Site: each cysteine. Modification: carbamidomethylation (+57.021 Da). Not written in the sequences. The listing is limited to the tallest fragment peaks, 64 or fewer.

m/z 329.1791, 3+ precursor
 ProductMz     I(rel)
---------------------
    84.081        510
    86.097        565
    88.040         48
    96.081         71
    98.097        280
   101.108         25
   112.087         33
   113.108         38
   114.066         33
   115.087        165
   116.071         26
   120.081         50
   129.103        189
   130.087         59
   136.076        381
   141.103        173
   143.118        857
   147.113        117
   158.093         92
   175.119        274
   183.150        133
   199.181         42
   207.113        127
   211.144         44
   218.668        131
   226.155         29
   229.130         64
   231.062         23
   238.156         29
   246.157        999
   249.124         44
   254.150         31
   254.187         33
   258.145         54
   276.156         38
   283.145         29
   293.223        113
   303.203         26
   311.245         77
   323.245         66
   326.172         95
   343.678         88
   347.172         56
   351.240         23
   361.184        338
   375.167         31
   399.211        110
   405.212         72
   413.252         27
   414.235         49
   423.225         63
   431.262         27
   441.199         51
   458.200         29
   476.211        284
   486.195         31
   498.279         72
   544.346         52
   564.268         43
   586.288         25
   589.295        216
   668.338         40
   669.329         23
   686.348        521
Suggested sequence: [+42.0106]-LLQIDN[+0.9840]AR
Assignment confidence: 90%
PTMs: acetylation on the N-terminus and deamidation on N6; Backbone bonds with an ion: 5 of 7; Precursor neutral mass: 984.515 Da; Order not shown by the fragments: L1-Q3
Annotation: {"175.119": "y1 +R", "246.157": "y2 +A", "361.184": "y3 +N[+0.9840]", "476.211": "y4 +D", "589.295": "y5 +I", "158.093": "y1-NH3", "229.130": "y2-NH3", "458.200": "y4-H2O", "86.097": "L/I immonium", "88.040": "D immonium", "112.087": "R-NH3 immonium"}

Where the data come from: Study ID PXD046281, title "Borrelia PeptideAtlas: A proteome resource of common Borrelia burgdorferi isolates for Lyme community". Derived from Borreliella burgdorferi.